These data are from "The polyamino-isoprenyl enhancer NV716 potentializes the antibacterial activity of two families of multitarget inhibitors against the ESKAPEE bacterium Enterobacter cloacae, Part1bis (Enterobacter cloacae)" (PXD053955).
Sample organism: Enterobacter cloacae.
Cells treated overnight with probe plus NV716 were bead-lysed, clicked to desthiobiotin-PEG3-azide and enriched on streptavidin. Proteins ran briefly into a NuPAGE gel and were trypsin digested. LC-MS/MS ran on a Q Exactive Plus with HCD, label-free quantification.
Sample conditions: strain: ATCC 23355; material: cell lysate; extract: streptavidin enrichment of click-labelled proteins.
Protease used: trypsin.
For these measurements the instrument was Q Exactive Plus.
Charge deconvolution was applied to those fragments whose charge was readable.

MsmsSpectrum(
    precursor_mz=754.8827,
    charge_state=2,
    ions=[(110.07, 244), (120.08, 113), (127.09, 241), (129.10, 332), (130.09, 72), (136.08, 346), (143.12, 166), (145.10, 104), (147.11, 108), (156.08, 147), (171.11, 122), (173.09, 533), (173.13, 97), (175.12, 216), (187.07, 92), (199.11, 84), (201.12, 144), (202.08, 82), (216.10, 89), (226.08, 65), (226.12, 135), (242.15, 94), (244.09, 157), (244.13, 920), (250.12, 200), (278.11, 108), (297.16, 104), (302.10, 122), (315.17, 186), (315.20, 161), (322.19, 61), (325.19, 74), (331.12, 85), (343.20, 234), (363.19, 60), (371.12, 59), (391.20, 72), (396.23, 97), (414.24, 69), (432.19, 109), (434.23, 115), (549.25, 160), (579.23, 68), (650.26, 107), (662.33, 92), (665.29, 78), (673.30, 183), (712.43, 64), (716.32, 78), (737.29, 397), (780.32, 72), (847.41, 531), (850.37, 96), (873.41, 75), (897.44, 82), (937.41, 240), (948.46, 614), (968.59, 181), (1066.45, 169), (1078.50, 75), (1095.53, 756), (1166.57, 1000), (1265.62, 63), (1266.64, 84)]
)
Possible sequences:
* TAAVAFTGQIDATDK	very high, 99%
Molecular formula: C65H105N17O24
Mass error: -0.7 ppm
Matched intensity: 57%
Backbone bonds with an ion: 11 of 14
Order taken from the database: T1-A2, G8-Q9, T13-D14
Identified fragments: 120.08 imm F | 129.10 y1-H2O | 130.09 y1-NH3 | 143.12 internal AV-CO | 145.10 a2 | 147.11 y1 | 171.11 internal AV | 173.09 b2 | 187.07 internal DA | 226.12 b3-H2O | 242.15 internal QI | 244.13 b3 | 315.20 a4 | 325.19 b4-H2O | 343.20 b4 | 363.19 y3 | 396.23 b5-H2O | 414.24 b5 | 434.23 y4 | 549.25 y5 | 662.33 y6 | 847.41 y8 | 948.46 y9 | 1078.50 y10-NH3 | 1095.53 y10 | 1166.57 y11